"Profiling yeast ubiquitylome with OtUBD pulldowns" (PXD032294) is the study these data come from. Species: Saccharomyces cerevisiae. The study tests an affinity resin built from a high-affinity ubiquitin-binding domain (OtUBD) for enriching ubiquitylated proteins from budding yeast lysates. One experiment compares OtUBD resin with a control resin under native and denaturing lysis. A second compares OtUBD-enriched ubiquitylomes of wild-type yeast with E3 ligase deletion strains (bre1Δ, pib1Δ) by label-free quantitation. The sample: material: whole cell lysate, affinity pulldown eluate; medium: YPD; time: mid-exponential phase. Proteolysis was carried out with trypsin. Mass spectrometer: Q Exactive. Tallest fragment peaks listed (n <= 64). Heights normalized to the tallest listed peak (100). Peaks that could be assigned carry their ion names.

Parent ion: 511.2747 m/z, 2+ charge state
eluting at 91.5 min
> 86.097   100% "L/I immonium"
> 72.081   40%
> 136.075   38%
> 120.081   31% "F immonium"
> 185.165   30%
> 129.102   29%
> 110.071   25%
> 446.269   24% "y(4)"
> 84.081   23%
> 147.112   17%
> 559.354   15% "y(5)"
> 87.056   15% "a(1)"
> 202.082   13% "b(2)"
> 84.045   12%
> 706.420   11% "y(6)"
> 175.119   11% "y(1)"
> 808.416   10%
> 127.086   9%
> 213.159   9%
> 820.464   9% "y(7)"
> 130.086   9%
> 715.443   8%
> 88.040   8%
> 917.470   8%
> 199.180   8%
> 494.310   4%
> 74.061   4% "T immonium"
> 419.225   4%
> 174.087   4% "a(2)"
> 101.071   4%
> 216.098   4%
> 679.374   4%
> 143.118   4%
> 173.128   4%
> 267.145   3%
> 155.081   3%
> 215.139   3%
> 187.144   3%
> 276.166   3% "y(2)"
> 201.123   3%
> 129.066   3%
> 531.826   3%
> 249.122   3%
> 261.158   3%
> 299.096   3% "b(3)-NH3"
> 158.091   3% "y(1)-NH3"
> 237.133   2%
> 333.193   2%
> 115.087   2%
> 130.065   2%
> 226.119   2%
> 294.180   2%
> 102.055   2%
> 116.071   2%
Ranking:
  NSNFLGLTR [99%]
Elemental formula: C44H72N14O14
Calculated mass: 1020.5352 Da
Mass error: -0.4 ppm
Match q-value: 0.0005
Precursor neutral mass: 1020.535 Da